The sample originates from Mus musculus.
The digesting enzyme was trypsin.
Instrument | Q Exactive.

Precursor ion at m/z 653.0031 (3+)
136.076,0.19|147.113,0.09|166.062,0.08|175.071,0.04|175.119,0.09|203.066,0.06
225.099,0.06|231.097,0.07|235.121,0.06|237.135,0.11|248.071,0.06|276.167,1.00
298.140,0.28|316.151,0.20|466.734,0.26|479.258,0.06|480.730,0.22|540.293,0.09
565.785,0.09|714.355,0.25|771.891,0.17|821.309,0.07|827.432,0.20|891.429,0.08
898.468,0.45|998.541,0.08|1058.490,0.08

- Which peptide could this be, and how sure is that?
  DSLVHSSPHVALSHVDTR
How sure: almost certain, 99%

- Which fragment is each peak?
    175.071 a(2)
  175.119 y(1)
  203.066 b(2)
  225.099 HS internal
  235.121 PH internal
  237.135 VH internal
  276.167 y(2)
  298.140 b(3)-H2O
  316.151 b(3)
  480.730 b(9)++
  565.785 b(11)++
  714.355 y(6)
  771.891 y(14)++
  827.432 y(7)
  898.468 y(8)

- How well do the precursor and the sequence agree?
  Compared with the calculated m/z (653.0011), the error amounts to +3.1 ppm.

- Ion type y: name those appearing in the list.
  y1, y2, y6, y7, y8 and y14.

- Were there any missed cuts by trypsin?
  No missed cleavages.

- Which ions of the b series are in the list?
  b2, b3, b9 and b11.